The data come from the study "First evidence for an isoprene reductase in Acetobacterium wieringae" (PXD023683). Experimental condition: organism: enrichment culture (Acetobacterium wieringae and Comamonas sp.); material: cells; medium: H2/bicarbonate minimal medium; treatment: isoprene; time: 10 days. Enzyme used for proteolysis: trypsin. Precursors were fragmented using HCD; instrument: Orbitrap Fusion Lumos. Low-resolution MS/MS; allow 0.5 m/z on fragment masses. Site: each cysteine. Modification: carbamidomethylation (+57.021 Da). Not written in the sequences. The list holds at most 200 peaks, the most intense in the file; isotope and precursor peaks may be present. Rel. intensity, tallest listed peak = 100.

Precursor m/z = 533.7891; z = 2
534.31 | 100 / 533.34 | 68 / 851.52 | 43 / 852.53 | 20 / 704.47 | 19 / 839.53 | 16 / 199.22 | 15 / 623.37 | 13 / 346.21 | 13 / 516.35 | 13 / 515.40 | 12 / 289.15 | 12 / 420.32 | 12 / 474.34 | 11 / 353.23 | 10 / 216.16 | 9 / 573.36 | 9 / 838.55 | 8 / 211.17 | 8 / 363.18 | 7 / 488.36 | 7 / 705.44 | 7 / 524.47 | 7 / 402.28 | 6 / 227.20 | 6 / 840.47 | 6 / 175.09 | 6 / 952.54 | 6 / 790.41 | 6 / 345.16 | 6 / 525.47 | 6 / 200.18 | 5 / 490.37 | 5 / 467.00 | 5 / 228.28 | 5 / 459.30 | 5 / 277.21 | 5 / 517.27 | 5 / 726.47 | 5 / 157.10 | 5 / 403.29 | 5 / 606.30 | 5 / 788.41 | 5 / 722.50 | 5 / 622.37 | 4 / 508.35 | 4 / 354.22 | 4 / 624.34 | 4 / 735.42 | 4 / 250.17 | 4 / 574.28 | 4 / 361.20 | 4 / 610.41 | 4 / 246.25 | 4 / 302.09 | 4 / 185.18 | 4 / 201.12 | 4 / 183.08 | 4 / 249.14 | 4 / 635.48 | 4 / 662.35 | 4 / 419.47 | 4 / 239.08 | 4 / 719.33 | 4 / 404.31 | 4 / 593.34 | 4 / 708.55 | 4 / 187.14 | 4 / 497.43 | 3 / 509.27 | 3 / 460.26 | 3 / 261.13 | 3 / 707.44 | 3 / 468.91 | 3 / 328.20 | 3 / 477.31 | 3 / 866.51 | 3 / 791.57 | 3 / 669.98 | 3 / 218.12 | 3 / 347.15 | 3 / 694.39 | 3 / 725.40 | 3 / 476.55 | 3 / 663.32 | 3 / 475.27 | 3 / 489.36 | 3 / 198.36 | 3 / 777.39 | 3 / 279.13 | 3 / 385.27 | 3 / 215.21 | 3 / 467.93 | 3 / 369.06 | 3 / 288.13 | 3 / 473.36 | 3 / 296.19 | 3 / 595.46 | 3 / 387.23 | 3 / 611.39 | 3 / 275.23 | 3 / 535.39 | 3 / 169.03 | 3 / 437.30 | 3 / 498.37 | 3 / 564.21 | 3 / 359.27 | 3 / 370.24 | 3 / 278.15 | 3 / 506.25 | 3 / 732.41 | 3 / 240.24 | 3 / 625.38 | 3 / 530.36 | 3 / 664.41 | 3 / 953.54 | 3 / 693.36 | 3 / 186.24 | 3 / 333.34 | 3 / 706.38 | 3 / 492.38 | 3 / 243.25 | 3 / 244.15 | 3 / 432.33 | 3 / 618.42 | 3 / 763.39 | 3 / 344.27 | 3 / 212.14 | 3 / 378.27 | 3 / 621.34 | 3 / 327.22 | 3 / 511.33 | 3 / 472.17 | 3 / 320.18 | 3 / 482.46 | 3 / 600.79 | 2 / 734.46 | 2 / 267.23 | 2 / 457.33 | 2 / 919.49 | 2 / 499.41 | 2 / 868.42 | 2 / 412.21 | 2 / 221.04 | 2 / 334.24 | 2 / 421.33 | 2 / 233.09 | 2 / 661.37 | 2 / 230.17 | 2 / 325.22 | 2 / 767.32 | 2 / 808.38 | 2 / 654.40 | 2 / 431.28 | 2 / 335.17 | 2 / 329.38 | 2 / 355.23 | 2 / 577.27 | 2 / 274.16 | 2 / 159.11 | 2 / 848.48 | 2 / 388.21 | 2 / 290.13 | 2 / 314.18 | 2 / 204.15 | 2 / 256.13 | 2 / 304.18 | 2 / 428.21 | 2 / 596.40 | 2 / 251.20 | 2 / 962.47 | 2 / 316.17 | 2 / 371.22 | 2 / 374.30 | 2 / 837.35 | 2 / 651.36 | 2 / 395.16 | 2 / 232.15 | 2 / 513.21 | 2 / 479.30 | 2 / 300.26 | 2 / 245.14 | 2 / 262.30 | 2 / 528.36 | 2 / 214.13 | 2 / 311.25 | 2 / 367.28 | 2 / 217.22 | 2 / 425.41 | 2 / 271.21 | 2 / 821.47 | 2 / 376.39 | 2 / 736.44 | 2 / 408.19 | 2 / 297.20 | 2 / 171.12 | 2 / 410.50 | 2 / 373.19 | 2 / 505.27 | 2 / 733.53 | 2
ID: SKFMVIGER
Confidence in the match: confident, 99%
Molecular formula: C47H79N13O13S | Mass error: -0.4 ppm | Share of listed intensity explained: 19% | Cleavages seen: 8 of 8 | Observed mass: 1065.564 Da | Stretches of unproven order: none
Ions assigned:
y1 175.09
y2 304.18
y3 361.20
y4 474.34
y5 573.36
y6 704.47
y7 851.52
y8++ 490.37
b2 216.16
b3 363.18
b5 593.34
b2-NH3 199.22
b3-H2O 345.16
b3-NH3 346.21
y4 M+1 475.27
y5 M+1 574.28
y6 M+1 705.44
y7 M+1 852.53